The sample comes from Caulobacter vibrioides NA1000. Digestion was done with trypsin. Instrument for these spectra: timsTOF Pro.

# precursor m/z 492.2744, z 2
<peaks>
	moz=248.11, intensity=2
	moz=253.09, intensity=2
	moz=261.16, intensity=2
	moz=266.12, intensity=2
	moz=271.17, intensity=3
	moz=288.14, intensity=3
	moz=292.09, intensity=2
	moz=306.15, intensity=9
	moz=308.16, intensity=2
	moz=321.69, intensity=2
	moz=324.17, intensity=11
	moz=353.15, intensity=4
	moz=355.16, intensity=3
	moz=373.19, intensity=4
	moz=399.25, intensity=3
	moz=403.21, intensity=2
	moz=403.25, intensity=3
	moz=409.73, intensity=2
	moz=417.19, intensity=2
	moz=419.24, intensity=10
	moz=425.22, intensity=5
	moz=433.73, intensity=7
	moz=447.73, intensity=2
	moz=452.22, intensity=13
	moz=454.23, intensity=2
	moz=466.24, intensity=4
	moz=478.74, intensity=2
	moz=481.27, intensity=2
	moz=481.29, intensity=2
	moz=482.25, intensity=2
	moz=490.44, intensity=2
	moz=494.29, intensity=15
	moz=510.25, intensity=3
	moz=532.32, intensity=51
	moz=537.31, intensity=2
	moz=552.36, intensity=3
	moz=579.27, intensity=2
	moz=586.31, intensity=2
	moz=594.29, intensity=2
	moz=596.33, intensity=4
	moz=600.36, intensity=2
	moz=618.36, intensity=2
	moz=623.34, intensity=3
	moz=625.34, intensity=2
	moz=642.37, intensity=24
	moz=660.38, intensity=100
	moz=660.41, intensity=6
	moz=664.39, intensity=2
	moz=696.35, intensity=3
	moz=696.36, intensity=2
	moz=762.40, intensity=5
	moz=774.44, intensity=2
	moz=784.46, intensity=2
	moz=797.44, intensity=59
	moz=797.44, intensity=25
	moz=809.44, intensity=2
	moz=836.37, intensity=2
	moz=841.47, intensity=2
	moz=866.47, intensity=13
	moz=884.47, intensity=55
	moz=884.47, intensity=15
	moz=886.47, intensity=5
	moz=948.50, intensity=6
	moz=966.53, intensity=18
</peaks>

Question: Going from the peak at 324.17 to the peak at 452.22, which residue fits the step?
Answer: The separation is 128.05, consistent with glutamine (Q) at residue mass 128.06.

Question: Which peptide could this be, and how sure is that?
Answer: VSHQLMLR (prob. 99%)

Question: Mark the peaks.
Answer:
y5 660.38
y4 532.32
y6 797.44
y7 884.47
b4 452.22
b3 324.17
y3 419.24
b3-H2O 306.15
y7-H2O^2 433.73
int(SHQL) 466.24
int(QLM) 373.19
int(SHQ) 353.15
b6 696.35
int(HQLM) 510.25